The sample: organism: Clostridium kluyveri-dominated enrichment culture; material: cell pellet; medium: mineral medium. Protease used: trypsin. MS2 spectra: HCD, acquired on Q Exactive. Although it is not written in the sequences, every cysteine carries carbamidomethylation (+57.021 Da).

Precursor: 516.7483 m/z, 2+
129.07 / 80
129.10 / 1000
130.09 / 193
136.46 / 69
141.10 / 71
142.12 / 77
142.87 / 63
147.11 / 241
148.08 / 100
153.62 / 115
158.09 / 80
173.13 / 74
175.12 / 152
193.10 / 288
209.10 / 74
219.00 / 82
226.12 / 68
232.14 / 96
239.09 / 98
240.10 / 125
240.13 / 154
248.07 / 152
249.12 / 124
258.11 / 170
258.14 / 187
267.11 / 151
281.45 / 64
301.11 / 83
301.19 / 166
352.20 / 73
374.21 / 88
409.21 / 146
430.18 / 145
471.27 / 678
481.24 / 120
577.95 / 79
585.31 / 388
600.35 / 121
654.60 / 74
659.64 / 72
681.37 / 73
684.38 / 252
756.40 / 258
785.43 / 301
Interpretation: SCTVNPAAGR
Certainty: near certain
Modified residues: only the fixed ones
Mass error: +0.2 ppm
Matched intensity: 34%
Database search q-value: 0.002
Stretches of unproven order: S1-C2
Annotated peaks:
- y1, 175.12
- y2, 232.14
- y4, 374.21
- y5, 471.27
- y6, 585.31
- y7, 684.38
- y8, 785.43
- b2, 248.07
- y1-NH3, 158.09
- b4-H2O, 430.18
- internal PAA, 240.13